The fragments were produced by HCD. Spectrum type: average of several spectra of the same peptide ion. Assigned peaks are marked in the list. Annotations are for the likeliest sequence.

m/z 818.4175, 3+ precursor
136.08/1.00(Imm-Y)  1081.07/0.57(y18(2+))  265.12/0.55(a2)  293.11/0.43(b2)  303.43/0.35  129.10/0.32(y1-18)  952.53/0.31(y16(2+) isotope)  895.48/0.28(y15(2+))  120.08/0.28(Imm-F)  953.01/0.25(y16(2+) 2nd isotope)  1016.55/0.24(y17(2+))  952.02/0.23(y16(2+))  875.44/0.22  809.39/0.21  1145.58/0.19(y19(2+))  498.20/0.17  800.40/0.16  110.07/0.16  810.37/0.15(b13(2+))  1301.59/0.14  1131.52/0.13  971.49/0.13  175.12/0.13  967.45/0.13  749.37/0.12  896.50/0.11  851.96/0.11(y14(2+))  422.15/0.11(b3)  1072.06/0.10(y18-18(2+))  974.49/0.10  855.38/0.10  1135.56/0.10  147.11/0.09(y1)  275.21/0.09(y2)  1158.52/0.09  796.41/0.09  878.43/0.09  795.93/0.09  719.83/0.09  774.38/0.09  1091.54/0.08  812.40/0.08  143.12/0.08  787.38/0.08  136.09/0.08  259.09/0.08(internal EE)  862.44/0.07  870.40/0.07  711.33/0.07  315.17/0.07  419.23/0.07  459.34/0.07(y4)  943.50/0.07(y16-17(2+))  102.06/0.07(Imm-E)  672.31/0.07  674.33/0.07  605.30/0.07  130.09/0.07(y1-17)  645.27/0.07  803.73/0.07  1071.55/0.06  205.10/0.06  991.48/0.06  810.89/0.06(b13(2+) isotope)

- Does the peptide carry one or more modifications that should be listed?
  Yes: carbamidomethylation on C10.

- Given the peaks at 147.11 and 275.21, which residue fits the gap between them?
  It works out to 128.10, which fits lysine (K) (residue mass 128.09).

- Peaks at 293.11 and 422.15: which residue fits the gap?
  Gap 129.04: glutamate (E), residue mass 129.04.

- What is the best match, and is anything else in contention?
  - YEEELSLRPC[Carbamidomethyl]VENEFVALKK (firm)

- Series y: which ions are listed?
  y1, y2, y4, y14, y15, y16, y17, y18 and y19.

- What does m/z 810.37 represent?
  You are looking at b13(2+) at m/z 810.37, which corresponds to the first 13 residues (YEEELSLRPCVEN), charge 2+.

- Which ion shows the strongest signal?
  Peak m/z 136.08 -> Imm-Y: the immonium ion of tyrosine.